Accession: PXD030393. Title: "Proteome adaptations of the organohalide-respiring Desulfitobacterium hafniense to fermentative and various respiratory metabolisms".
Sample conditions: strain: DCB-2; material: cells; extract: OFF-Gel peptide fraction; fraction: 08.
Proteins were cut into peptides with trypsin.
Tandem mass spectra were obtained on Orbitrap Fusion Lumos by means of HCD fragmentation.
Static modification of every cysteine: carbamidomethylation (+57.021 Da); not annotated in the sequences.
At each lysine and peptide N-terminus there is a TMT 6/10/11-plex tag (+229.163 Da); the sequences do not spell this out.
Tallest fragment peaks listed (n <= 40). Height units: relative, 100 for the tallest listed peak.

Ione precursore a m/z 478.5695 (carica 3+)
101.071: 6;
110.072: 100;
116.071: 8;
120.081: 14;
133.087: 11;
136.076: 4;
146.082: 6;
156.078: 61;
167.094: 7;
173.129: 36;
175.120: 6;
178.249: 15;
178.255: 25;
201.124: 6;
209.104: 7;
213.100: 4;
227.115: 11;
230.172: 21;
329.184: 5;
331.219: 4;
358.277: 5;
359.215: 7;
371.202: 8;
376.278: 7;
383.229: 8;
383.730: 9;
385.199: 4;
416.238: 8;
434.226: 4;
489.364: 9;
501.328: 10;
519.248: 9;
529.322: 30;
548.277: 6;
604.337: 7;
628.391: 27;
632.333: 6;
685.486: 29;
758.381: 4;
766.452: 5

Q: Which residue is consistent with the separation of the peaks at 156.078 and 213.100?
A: The match is glycine (G): gap 57.022, residue mass 57.021.

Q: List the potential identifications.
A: ECIHFFTGGH
Assignment confidence: almost certain, 99%
Other candidates: nothing close

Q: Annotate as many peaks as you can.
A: 110.072 immonium H | 120.081 immonium F | 156.078 y1 | 213.100 y2 | 230.172 intact tag | 331.219 a1 | 359.215 b1 | 385.199 b4++ | 519.248 b2 | 604.337 a3 | 632.333 b3

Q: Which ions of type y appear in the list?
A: y1 and y2.

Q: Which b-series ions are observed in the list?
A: b1, b2, b3 and b4.

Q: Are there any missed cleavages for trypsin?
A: None.